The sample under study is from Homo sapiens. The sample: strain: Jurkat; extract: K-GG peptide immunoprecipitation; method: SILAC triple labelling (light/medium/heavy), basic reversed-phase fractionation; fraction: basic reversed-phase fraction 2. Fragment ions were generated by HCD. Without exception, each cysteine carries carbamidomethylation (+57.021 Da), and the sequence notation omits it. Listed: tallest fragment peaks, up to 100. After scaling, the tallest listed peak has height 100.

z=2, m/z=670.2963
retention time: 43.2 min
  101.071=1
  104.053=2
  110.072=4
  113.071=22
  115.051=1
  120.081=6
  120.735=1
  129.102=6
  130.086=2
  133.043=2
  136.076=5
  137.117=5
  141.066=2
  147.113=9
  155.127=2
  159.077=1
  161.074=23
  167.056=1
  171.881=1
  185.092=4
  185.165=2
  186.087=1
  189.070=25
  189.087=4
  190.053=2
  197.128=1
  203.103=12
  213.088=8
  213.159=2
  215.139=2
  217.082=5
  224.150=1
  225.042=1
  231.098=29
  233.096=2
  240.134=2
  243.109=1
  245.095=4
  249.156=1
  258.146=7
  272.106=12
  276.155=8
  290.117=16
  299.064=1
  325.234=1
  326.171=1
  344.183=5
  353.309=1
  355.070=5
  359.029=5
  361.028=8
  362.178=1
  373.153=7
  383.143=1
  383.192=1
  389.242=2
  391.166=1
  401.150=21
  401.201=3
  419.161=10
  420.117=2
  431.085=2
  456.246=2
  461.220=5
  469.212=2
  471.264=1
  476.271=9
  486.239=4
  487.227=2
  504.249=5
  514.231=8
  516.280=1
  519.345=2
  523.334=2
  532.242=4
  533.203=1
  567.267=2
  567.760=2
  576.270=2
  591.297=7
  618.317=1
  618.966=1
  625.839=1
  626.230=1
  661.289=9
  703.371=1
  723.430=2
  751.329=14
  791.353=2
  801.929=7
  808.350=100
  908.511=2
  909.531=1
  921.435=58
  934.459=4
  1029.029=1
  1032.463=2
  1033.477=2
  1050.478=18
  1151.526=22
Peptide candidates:
1. GMTELGCDSIEK [very high, 99%]
Modified residues: only the fixed ones | Elemental formula: C53H90N14O22S2 | Intensity explained: 74% | Backbone bonds with an ion: 10 of 11 | From protein: DCN1-like protein 1 (DCUN1D1, Q96GG9) | Protein positions: 125-136 | Taxon: Homo sapiens | Measured neutral mass: 1338.578 Da | Order not fixed by the main ion series: G1-M2
Ions assigned:
m/z 104.053: imm(M)
m/z 129.102: y1-H2O
m/z 130.086: y1-NH3
m/z 133.043: imm(C(cam))
m/z 147.113: y1
m/z 161.074: a2
m/z 189.070: b2
m/z 203.103: internal TE-CO
m/z 213.088: internal TE-H2O
m/z 231.098: internal TE
m/z 233.096: internal MT
m/z 258.146: y2-H2O
m/z 272.106: b3-H2O
m/z 276.155: y2
m/z 290.117: b3
m/z 326.171: internal TEL-H2O
m/z 344.183: internal TEL
m/z 389.242: y3
m/z 391.166: a4
m/z 401.150: b4-H2O
m/z 401.201: internal TELG
m/z 419.161: b4
m/z 420.117: internal GCDS
m/z 461.220: y8 2+
m/z 476.271: y4
m/z 504.249: a5
m/z 514.231: b5-H2O
m/z 532.242: b5
m/z 576.270: y10 2+
m/z 591.297: y5
m/z 661.289: p-H2O 2+
m/z 751.329: y6
m/z 808.350: y7
m/z 921.435: y8
m/z 1032.463: y9-H2O
m/z 1050.478: y9
m/z 1151.526: y10